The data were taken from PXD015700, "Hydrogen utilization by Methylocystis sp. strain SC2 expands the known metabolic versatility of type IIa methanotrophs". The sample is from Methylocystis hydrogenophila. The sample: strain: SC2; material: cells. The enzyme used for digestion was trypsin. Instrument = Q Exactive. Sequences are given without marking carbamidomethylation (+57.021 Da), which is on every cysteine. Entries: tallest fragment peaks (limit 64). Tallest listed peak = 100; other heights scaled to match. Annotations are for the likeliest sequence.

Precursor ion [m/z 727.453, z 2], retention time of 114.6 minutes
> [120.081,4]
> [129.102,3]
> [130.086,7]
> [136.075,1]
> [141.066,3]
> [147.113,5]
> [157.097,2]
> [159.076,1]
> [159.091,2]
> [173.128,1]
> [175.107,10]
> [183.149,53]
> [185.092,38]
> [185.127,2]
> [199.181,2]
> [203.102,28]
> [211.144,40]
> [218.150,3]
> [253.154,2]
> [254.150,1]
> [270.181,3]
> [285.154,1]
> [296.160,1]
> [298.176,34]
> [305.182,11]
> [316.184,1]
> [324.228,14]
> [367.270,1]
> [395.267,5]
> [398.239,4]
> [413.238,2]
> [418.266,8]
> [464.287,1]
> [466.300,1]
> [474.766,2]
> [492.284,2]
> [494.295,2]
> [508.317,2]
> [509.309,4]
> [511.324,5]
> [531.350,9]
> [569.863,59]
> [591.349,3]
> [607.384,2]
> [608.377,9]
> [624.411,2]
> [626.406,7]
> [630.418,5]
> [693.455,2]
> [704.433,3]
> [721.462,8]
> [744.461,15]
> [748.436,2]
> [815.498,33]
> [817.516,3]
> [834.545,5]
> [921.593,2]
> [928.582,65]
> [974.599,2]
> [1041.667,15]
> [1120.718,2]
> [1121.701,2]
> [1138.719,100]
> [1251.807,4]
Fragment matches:
147.113  y1
218.150  y2
305.182  y3
418.266  y4
531.350  y5
630.418  y6
744.461  y7
815.498  y8
928.582  y9
1041.667  y10
1138.719  y11
569.863  y11^2
1251.807  y12
626.406  y12^2
203.102  b2
316.184  b3
413.238  b4
129.102  y1-18
130.086  y1-17
1120.718  y11-18
1121.701  y11-17
185.092  b2-18
298.176  b3-18
508.317  b5-18
175.107  a2
141.066  int SA-18
159.076  int SA
183.149  int IP-28
185.127  int LA
211.144  int IP
285.154  int ANV
324.228  int IPI
395.267  int PILA
398.239  int LANV
509.309  int PILAN
608.377  int PILANV
Match: TTIPILANVLLSAK, confident
PTMs: none | Chemical formula: C67H120N16O19 | Matched intensity: 90% | Precursor neutral mass: 1452.891 Da | Order not fixed by the main ion series: none